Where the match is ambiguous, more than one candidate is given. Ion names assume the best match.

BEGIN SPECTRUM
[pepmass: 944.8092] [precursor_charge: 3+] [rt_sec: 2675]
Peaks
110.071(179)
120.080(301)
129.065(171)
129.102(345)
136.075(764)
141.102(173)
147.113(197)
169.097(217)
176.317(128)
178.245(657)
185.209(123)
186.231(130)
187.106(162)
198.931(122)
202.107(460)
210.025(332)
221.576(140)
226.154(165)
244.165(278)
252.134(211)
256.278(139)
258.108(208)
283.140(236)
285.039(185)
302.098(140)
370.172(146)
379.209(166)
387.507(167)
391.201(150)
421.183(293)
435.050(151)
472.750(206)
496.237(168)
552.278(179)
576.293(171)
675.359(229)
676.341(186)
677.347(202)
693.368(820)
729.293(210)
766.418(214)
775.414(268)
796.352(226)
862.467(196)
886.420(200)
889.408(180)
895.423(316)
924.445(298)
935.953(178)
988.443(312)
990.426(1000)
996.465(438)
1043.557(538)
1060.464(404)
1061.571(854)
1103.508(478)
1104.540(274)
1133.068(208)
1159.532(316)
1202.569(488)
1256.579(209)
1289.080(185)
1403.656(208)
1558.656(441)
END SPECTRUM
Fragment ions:
147.113	y1 +K
496.237	y4 +YAD
990.426	y8
1103.508	y9 +L
1202.569	y10 +V
886.420	y16 2+
935.953	y17 2+ +V
379.209	b3 +QLH
693.368	b6 +SQV
1061.571	b10
129.102	y1-H2O
576.293	b5-H2O
675.359	b6-H2O
676.341	b6-NH3
472.750	b9-H2O 2+
1043.557	b10-H2O
283.140	int(PAN)
370.172	int(PANS)
729.293	int(PM[Dioxidation]SFYA)
110.071	immonium H
120.080	immonium F
136.075	immonium Y
Sequence: QLHSQVPATVPANSSIVLPM[Dioxidation]SFYADK, 40%; alternatively other, 60%
Precursor neutral mass: 2831.406 Da

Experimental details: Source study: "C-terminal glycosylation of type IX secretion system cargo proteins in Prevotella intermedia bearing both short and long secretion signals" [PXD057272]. This one is from Prevotella intermedia ATCC 25611 = DSM 20706. Conditions of this sample: strain: ATCC 25611; medium: brain-heart infusion and tryptic soy broth with hemin, vitamin K and cysteine; time: 24 h growth. The protease here was trypsin. Acquisition details: instrument Orbitrap Fusion Lumos, fragmentation HCD.